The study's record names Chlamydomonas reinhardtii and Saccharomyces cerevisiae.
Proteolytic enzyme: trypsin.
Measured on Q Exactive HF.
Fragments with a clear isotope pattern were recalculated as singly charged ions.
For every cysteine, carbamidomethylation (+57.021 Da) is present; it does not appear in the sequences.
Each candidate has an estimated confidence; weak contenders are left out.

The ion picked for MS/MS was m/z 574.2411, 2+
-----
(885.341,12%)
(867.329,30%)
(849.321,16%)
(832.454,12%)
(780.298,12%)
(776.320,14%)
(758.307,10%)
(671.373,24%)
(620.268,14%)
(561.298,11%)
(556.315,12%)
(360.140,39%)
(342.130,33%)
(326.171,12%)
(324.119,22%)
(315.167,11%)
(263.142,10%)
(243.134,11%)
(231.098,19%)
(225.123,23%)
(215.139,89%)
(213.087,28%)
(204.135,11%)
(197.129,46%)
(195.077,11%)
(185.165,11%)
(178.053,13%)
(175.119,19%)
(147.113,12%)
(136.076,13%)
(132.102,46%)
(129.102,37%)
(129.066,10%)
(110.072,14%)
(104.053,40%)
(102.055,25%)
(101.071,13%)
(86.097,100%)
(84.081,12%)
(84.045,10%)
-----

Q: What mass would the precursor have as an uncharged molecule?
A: It comes to 1146.468 Da, via (m/z − 1.00728) × 2.

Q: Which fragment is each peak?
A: y1+ = 132.10; y2+ = 263.14; b2+ = 243.13; b7+ = 885.34; b2-H2O+ = 225.12; b5-H2O+ = 620.27; b6-H2O+ = 780.30; b7-H2O+ = 867.33; a1+ = 102.06; a2+ = 215.14; E-H2O immonium = 84.05; L/I immonium = 86.10; M immonium = 104.05; H immonium = 110.07

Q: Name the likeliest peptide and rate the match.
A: EIEEHCSML
Conf.: 0.99

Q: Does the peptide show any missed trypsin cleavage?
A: There are none.

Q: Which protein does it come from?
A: Elongation factor 3A (YEF3, P16521, Saccharomyces cerevisiae), residues 874 to 882.

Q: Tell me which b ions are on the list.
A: b2 and b7.